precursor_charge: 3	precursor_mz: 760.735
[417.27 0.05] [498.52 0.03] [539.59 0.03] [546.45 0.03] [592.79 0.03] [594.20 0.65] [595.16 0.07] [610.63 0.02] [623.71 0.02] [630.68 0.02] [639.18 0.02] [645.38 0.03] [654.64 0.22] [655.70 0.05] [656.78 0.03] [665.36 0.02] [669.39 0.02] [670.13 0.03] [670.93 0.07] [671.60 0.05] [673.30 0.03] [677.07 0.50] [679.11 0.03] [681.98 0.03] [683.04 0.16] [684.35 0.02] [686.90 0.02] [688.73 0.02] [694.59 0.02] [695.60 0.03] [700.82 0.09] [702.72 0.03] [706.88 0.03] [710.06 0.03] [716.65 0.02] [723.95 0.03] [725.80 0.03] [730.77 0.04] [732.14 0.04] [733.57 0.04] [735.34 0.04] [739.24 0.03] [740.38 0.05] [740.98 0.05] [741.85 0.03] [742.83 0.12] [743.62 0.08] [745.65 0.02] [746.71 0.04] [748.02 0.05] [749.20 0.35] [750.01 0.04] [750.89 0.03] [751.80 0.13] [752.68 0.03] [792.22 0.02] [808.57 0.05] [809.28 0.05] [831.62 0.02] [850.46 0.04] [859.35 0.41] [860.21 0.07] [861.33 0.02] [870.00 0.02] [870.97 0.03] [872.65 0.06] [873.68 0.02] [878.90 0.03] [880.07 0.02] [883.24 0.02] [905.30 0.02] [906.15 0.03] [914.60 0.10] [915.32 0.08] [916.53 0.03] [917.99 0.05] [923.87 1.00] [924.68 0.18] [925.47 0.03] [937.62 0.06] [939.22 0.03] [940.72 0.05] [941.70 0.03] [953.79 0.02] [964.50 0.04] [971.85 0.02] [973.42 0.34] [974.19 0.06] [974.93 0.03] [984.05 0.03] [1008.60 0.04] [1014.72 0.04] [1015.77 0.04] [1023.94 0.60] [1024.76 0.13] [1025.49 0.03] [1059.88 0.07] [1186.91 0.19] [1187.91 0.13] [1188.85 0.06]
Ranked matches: {"YATVETNSQVTTIFQVLHTK": 0.99}
Mods: none
Elemental formula: C102H162N26O33
Precursor neutral mass: 2279.183 Da
Stretches of unproven order: Y1-A2, S8-V10, T11-K20
Matched peaks: 594.20 = y10²⁺ | 751.80 = y13²⁺ | 859.35 = y15²⁺ | 923.87 = y16²⁺ | 973.42 = y17²⁺ | 1023.94 = y18²⁺ | 683.04 = y18³⁺ | 665.36 = b6 | 914.60 = y16-H2O²⁺ | 742.83 = y13-H2O²⁺ or y13-NH3²⁺

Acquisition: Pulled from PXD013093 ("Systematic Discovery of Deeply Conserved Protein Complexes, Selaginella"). Sample origin: Selaginella moellendorffii. Digest: trypsin. Which instrument? Orbitrap Fusion Lumos. MS2 resolution: low (0.5 m/z tolerance).